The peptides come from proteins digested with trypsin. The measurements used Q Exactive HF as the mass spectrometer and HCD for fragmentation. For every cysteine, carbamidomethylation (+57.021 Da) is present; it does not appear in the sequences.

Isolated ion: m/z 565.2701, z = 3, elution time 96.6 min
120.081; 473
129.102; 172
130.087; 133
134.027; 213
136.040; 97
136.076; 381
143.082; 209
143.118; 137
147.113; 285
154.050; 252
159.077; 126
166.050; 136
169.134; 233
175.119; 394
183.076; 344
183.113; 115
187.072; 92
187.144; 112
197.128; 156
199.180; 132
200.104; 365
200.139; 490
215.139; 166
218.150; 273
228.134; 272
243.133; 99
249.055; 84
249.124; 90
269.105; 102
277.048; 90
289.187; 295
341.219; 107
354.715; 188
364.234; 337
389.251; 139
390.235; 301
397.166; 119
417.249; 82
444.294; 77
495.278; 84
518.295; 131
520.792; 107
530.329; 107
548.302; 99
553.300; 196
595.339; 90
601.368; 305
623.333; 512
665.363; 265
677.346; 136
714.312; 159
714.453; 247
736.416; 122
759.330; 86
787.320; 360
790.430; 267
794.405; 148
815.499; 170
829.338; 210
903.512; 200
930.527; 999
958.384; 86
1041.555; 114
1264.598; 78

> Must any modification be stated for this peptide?
No modifications to list.

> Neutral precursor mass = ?
Computed: 1692.788 Da. Method: (m/z − 1.00728) × 3.

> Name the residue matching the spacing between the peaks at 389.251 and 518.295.
gap=129.044; residue=glutamate (E); residue mass=129.043

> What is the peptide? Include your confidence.
DAARDEEIEFETLR
Confidence: 90%

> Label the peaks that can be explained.
175.119 = y1; 389.251 = y3; 518.295 = y4; 665.363 = y5; 794.405 = y6; 187.072 = b2; 787.320 = b7; 159.077 = a2; 759.330 = a7; 120.081 = imm(F)

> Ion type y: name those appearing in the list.
y1, y3, y4, y5 and y6.

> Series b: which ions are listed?
b2 and b7.

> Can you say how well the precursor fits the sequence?
Expected m/z 565.2724; deviation -4.1 ppm.